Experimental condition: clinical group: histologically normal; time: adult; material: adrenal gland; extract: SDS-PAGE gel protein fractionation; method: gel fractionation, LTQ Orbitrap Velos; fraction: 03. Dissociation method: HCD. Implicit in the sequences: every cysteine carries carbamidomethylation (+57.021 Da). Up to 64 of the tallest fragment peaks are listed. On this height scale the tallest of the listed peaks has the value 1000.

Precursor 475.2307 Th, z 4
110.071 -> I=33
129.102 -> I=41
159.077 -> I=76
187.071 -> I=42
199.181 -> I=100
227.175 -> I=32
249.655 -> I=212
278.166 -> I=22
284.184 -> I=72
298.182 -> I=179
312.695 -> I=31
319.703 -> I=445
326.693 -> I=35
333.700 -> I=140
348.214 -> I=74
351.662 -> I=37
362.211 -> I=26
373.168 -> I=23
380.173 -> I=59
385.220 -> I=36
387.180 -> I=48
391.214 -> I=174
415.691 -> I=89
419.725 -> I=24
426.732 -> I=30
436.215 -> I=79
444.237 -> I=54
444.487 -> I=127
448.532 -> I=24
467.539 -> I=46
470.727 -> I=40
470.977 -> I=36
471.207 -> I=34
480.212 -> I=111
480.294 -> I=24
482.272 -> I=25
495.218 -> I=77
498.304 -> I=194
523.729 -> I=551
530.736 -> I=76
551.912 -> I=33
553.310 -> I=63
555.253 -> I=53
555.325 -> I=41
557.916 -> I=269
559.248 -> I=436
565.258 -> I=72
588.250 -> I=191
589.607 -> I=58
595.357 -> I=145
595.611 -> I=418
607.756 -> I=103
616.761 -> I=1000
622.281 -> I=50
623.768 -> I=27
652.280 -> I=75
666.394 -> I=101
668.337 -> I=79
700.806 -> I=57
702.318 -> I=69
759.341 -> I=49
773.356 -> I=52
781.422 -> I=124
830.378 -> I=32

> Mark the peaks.
y6 622.28
y7 759.34
y7²⁺ 380.17
y8 830.38
y8²⁺ 415.69
y9²⁺ 480.21
y10²⁺ 523.73
y11²⁺ 559.25
y11³⁺ 373.17
y12²⁺ 616.76
y13²⁺ 652.28
y14²⁺ 700.81
y14³⁺ 467.54
y16³⁺ 557.92
y17³⁺ 595.61
b2 227.18
b4 498.30
b4²⁺ 249.66
b5 595.36
b5²⁺ 298.18
b6 666.39
b6²⁺ 333.70
b7 781.42
b7²⁺ 391.21
b8²⁺ 426.73
y9-H2O²⁺ 471.21
y12-H2O²⁺ 607.76
b4-H2O 480.29
a2 199.18
precursor-H2O⁴⁺ 470.73
precursor-NH3⁴⁺ 470.98
internal AS 159.08
internal AD 187.07
internal LRD 385.22
internal LRDP 482.27
imm(H) 110.07

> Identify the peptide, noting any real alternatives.
#1 LLRDPADASEAHESSSRG	very high, 99%

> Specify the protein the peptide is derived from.
Secretogranin-1 (CHGB, P05060), residues 85 to 102.

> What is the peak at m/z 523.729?
For m/z 523.729, the assignment is y10²⁺: the last 10 residues (SEAHESSSRG), charge 2+.

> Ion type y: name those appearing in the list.
y6, y7, y8, y9, y10, y11, y12, y13, y14, y16 and y17.

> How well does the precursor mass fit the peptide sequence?
Expected m/z 475.2304; deviation +0.6 ppm.